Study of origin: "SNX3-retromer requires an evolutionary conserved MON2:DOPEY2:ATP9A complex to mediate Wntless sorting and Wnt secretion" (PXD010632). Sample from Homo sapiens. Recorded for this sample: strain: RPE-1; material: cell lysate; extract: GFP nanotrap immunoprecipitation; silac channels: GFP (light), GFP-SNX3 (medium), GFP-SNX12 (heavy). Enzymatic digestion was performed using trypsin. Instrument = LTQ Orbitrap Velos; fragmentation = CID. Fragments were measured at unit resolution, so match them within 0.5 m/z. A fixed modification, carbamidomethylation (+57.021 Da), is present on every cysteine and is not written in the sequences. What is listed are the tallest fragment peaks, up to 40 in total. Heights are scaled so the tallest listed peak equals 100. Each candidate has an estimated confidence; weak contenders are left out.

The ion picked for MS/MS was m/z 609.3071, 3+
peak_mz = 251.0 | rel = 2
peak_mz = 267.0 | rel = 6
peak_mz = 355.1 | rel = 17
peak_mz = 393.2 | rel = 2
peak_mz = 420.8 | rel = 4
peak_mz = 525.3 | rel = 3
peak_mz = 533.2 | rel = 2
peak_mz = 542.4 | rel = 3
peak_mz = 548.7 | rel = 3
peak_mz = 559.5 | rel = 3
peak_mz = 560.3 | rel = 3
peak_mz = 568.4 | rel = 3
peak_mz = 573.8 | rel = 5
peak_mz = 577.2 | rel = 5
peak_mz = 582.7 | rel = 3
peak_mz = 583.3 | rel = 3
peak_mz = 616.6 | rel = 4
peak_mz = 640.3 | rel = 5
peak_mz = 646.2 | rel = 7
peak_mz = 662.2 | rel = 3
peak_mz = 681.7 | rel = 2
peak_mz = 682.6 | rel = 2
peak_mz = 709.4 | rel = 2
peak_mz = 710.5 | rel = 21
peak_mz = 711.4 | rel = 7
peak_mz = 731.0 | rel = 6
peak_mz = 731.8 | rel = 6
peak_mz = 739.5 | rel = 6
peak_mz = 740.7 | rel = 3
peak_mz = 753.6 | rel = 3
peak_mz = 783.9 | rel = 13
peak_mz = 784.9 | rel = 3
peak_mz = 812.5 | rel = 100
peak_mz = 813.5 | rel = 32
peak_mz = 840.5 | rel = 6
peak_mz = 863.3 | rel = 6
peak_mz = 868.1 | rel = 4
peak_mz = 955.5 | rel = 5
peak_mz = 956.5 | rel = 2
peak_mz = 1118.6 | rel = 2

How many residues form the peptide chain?
It contains 16 residues.

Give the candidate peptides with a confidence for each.
TTGFGMIYDSLDYAK(+8)K(+8)
Certainty: very high
Other candidates: none

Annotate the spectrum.
525.3 y4 | 640.3 y5 | 753.6 y6 | 840.5 y7 | 420.8 y7++ | 955.5 y8 | 1118.6 y9 | 616.6 y10++ | 710.5 y12++ | 783.9 y13++ | 812.5 y14++ | 355.1 b7++ | 577.2 b6-H2O | 956.5 y8 13C

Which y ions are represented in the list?
y4, y5, y6, y7, y8, y9, y10, y12, y13 and y14.

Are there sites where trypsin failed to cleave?
No site was missed.

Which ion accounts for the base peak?
That's y14++ at m/z 812.5, in other words the last 14 residues (GFGMIYDSLDYAKK), charge 2+.

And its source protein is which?
Small ribosomal subunit protein eS24 (RPS24, P62847), residues 69 to 84.